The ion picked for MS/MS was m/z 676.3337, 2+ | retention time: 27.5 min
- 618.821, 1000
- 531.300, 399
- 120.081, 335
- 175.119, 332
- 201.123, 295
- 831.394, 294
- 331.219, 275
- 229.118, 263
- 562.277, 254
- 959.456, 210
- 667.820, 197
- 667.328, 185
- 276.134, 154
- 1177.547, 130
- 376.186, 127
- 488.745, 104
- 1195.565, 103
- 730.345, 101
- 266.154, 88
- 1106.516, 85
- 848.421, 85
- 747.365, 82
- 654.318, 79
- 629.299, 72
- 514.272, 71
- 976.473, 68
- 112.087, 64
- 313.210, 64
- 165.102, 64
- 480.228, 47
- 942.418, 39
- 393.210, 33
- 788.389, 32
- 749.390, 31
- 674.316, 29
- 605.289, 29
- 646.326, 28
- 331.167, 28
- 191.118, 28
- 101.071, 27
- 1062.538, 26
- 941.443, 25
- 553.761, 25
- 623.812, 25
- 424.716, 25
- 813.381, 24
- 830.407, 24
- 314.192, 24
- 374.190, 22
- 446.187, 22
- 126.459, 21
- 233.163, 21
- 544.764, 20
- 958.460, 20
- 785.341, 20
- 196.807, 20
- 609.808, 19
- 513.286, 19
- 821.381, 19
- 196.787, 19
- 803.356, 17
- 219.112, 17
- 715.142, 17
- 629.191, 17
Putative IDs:
* DLFQTTDAERR 99%
Calculated monoisotopic mass: 1350.6528 Da
Mass error: +0.0 ppm
Matched intensity: 86%
Backbone bonds with an ion: 9 of 10
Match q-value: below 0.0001
From protein: Phosphoacetylglucosamine mutase (SMACR_05188, A0A8S8ZSI7)
Protein positions: 472-482
Species: Sordaria macrospora
Order not shown by the fragments: A8-E9
Annotation: [(101.071, "imm(Q)"), (112.087, "imm(R-NH3)"), (120.081, "imm(F)"), (175.119, "y1"), (201.123, "a2"), (229.118, "b2"), (276.134, "int FQ"), (313.210, "y2-H2O"), (314.192, "y2-NH3"), (331.219, "y2"), (374.190, "y6++"), (376.186, "b3"), (424.716, "y7++"), (446.187, "int QTTD"), (480.228, "y8-NH3++"), (488.745, "y8++"), (513.286, "y4-H2O"), (514.272, "y4-NH3"), (531.300, "y4"), (553.761, "y9-NH3++"), (562.277, "y9++"), (605.289, "b5"), (609.808, "y10-H2O++"), (618.821, "y10++"), (629.299, "y5-NH3"), (646.326, "y5"), (667.328, "prec-H2O++"), (667.820, "prec-NH3++"), (730.345, "y6-NH3"), (803.356, "b7-H2O"), (830.407, "y7-H2O"), (831.394, "y7-NH3"), (848.421, "y7"), (958.460, "y8-H2O"), (959.456, "y8-NH3"), (976.473, "y8"), (1106.516, "y9-NH3"), (1177.547, "b10")]

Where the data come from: This sample is of Sordaria macrospora origin. The sample: strain: R19027 (wild type); genotype: wild type; genome: PRJNA391581; material: mycelium; time: 7 days; medium: BMM liquid medium; method: trypsin digestion, pH 8. Digestion: trypsin.